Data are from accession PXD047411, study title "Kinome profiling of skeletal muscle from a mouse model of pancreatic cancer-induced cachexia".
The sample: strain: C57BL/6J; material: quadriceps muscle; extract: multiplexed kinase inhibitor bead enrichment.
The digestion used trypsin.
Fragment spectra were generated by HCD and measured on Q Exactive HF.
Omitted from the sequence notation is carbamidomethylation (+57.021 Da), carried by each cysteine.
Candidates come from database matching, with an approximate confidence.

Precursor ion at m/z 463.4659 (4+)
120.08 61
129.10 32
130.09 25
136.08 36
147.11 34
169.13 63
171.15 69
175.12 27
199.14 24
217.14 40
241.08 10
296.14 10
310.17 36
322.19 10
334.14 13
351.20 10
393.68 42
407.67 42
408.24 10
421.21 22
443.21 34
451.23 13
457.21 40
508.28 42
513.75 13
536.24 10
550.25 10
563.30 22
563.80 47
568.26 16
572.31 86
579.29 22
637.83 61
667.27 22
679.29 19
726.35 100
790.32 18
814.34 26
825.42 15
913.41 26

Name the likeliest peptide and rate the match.
FNHHMFVLEQEEYK, 0.99

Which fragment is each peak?
120.08 is imm. F; 129.10 is y1-H2O; 130.09 is y1-NH3; 136.08 is imm. Y; 147.11 is y1; 310.17 is y2; 334.14 is b5++; 407.67 is b6++; 421.21 is y3-H2O; 457.21 is b7++; 513.75 is b8++; 536.24 is b4; 550.25 is y4-H2O; 568.26 is y4; 667.27 is b5; 679.29 is y5-NH3; 814.34 is b6; 913.41 is b7

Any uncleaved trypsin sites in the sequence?
Zero.

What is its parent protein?
Myosin-2 (Myh2, G3UW82), residues 492 to 505 (other genes whose proteins hold it: 7).

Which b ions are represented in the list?
b4, b5, b6, b7 and b8.